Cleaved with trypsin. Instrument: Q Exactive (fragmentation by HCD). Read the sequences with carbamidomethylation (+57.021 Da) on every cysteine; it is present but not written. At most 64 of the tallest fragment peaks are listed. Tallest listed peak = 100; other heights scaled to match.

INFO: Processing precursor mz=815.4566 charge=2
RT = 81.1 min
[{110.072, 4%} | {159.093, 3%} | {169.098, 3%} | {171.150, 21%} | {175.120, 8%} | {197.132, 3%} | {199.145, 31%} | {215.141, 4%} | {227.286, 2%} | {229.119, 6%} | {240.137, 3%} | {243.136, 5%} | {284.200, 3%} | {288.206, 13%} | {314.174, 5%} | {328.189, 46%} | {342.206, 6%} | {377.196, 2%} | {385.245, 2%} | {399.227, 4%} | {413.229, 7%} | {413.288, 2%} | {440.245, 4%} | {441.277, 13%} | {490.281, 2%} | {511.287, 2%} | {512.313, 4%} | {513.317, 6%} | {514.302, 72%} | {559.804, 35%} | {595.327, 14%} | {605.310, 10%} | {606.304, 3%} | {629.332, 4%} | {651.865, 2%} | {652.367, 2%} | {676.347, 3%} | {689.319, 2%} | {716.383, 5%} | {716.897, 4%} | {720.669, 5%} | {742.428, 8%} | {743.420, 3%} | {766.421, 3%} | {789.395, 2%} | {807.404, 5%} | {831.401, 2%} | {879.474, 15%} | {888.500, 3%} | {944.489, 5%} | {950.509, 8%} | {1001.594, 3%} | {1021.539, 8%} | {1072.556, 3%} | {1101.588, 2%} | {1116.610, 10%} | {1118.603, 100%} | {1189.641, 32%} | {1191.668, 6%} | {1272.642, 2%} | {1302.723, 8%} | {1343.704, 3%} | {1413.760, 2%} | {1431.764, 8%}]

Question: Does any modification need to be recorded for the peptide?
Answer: Yes, it is modified: deamidation on Q13.

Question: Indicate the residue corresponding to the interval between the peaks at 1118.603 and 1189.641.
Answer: The step is 71.038; alanine (A) has residue mass 71.037 and matches it.

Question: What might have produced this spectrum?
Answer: {"VVEIAPAAHLDPQ[+0.9840]LR": "very strong"}

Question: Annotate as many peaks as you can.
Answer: Imm-H (110.072) | internal AP (169.098) | a2 (171.150) | y1 (175.120) | b2 (199.145) | internal EI-CO (215.141) | internal VE (229.119) | internal APA (240.137) | internal EI (243.136) | y2 (288.206) | internal EIA (314.174) | b3 (328.189) | internal VEI (342.206) | internal PAAH (377.196) | y7++ (440.245) | b4 (441.277) | internal PAAHL (490.281) | b5 (512.313) | y4 (514.302) | y10++ (559.804) | y11++ (595.327) | internal PAAHLD (605.310) | y5 (629.332) | y12++ (651.865) | y12++ M+1 (652.367) | y13++ (716.383) | y7 (879.474) | b9 (888.500) | y8 (950.509) | b10 (1001.594) | y9 (1021.539) | y10-NH3 (1101.588) | b11 (1116.610) | y10 (1118.603) | y11 (1189.641) | y12 (1302.723) | y13-H2O (1413.760) | y13 (1431.764)

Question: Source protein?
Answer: Pyruvate carboxylase, mitochondrial (PC, P11498), residues 274 to 288.